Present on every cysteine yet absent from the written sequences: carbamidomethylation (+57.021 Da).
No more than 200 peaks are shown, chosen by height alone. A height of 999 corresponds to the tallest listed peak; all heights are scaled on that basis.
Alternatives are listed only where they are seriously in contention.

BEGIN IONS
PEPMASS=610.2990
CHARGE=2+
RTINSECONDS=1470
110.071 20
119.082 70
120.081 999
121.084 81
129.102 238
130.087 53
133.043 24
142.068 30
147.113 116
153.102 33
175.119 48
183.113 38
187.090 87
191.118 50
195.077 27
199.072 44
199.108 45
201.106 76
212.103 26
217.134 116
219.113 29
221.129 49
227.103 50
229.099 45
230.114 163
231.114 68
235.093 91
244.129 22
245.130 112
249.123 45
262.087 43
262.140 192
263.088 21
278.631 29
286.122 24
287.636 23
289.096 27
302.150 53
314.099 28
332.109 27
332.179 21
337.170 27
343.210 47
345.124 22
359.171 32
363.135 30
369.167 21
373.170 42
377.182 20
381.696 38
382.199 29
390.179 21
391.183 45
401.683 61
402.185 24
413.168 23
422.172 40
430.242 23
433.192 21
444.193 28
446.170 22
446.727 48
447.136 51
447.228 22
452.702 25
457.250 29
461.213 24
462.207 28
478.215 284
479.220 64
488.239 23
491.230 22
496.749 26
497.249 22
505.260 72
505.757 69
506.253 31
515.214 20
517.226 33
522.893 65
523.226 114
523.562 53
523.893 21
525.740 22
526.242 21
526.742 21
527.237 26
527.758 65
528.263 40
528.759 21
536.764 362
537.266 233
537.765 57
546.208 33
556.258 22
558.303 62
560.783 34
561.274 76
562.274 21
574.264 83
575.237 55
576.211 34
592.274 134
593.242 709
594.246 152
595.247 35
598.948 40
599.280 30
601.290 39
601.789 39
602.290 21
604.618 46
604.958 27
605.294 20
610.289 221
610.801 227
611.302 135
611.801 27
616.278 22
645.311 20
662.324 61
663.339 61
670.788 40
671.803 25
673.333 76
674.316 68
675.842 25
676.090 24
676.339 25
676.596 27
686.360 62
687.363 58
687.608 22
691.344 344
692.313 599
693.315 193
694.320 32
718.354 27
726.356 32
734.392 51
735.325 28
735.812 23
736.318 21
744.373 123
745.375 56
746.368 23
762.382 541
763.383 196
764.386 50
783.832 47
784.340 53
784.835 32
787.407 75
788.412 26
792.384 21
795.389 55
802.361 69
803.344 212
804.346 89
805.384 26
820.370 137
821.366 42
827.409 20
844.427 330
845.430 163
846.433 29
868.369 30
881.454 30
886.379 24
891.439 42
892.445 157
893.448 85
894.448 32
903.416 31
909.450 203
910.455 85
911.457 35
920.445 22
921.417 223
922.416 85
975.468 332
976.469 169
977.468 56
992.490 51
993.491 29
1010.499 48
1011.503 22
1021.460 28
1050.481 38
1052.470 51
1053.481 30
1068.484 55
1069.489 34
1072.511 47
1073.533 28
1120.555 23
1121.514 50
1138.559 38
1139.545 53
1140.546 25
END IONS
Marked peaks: y1 at 175.119; y3 at 343.210; y4 at 457.250; y5 at 558.303; y6 at 686.360; y7 at 787.407; y8 at 844.427; y9 at 975.468; y9^2 at 488.239; y10 at 1072.511; y10^2 at 536.764; b2 at 245.130; b4 at 433.192; y8-NH3 at 827.409; y10-H2O^2 at 527.758; a2 at 217.134; precursor-H2O^2 at 601.290; int(PMG) at 286.122; int(PMGTQT) at 616.278; immonium F at 120.081; immonium F M+1 at 121.084; y10-H2O^2 M+1 at 528.263; y10^2 M+1 at 537.266; y10^2 M+2 at 537.765; precursor-H2O^2 M+1 at 601.789; precursor-H2O^2 M+2 at 602.290; y7 M+1 at 788.412; y8 M+1 at 845.430; y8 M+2 at 846.433; y9 M+1 at 976.469; y9 M+2 at 977.468
Best candidate: FPMGTQTNPAR [very strong]
Modifications: none
Calculated mass: 1218.5815 Da
Error: +1.6 ppm
Backbone bonds with an ion: 9 of 10
Protein's organism: Mus musculus
Neutral mass: 1218.583 Da
Probable co-eluting peptide: KTCTTVAFTQVNSEDK, charge 3, m/z 610.30; its peaks: y1 at 147.113; y2 at 262.140; b3 at 390.179; y3 at 391.183; y4 at 478.215; b4 at 491.230; b5 at 592.274; b6 at 691.344; b7 at 762.382; b8 at 909.450; b9 at 1010.499; b10 at 1138.559

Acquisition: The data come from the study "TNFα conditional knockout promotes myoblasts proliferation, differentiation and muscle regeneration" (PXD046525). Origin (species): Mus musculus. Sample details: material: primary myoblasts; genotype: floxed control (Tnf flox); time: 2 days differentiation; extract: nuclear protein fraction. enzyme=trypsin. Fragment spectra were generated by HCD and measured on Orbitrap Exploris 480.